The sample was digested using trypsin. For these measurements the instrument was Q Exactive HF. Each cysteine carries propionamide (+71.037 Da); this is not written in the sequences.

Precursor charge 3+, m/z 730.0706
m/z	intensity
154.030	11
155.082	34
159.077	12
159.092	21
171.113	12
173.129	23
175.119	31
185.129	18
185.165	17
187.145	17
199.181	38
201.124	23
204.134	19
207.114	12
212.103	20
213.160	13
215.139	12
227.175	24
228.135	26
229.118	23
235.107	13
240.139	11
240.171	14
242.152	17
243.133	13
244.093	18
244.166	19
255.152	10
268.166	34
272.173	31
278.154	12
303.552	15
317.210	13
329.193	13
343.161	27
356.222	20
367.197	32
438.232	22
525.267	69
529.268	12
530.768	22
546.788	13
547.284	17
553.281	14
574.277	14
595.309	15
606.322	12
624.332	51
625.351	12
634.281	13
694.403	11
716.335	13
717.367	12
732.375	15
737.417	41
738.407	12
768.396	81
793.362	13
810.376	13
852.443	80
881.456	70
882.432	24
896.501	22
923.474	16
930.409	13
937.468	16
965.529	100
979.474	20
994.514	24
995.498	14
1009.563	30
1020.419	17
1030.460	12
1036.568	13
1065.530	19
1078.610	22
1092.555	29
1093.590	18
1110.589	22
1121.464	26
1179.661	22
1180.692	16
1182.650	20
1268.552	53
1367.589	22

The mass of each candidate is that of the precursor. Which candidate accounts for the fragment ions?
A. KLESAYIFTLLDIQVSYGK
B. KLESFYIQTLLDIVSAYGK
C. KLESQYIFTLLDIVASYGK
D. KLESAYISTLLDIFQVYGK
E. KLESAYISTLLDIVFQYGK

Chosen: B (KLESFYIQTLLDIVSAYGK). Looking at matched b and y ions, we get 2 for A, 12 for B, 10 for C, 2 for D and 2 for E.

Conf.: high
Identified fragments:
| m/z | ion |
|---|---|
| 204.134 | y(2) |
| 367.197 | y(3) |
| 438.232 | y(4) |
| 525.267 | y(5) |
| 546.788 | b(9)-H2O++ |
| 547.284 | b(9)-NH3++ |
| 606.322 | y(6)-H2O |
| 624.332 | y(6) |
| 737.417 | y(7) |
| 768.396 | b(6) |
| 852.443 | y(8) |
| 965.529 | y(9) |
| 1078.610 | y(10) |
| 1092.555 | b(9)-H2O |
| 1110.589 | b(9) |
| 1179.661 | y(11) |
Likely co-fragmented peptide: GPLLVQDVVFTDEMAHFDR (3+, m/z 730.36): b(2) 155.082, y(1) 175.119, b(3) 268.166, y(4) 574.277, y(8) 1020.419, y(9) 1121.464